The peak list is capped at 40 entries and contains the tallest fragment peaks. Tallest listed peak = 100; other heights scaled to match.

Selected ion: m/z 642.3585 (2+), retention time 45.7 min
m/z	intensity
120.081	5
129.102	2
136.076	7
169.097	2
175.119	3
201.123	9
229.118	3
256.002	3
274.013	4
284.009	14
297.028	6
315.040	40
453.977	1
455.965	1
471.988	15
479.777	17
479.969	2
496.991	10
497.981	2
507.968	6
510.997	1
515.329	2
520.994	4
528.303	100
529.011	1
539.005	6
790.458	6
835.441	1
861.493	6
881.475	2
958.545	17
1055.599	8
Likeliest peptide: N(deam)IPPAFQLQVR (confidence 0.99)
Modified residues: deamidation on N1
Molecular formula: C59H94N16O16
Precursor mass error: -0.7 ppm
Bonds covered: 6 of 10
Order not fixed by the main ion series: N1-I2, F6-Q7, L8-V10
Fragment ions: 120.081 immonium F, 169.097 PA internal, 175.119 y1, 201.123 a2, 229.118 b2, 479.777 y8^2, 515.329 y4, 528.303 y9^2, 790.458 y6, 861.493 y7, 958.545 y8, 1055.599 y9

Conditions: Species sampled: Homo sapiens. Frag. method: HCD.